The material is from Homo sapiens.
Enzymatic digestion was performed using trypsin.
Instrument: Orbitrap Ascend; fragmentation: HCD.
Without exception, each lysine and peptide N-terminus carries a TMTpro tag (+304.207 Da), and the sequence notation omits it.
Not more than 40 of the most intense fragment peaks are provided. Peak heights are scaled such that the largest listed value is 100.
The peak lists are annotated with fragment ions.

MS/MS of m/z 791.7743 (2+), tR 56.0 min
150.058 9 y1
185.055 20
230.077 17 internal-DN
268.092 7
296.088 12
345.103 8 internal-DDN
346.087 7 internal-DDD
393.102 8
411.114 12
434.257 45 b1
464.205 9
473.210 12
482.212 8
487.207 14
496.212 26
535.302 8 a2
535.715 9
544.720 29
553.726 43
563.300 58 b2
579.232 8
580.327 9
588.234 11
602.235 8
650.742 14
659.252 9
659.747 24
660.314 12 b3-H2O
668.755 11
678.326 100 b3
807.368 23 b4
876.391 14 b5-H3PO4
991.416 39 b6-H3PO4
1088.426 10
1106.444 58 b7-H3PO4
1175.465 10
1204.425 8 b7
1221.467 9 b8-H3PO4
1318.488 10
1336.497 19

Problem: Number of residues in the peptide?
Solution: It has 10 residues.

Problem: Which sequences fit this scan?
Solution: EEDES(+79.97)DDDNM
Assignment confidence: almost certain

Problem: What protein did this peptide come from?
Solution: Proteasome subunit alpha type-3 (PSMA3, P25788), residues 246 to 255.

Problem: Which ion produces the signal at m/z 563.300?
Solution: m/z 563.300 is identified as b2, representing the first 2 residues (EE), charge 1+.

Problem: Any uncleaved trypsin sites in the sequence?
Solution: None present.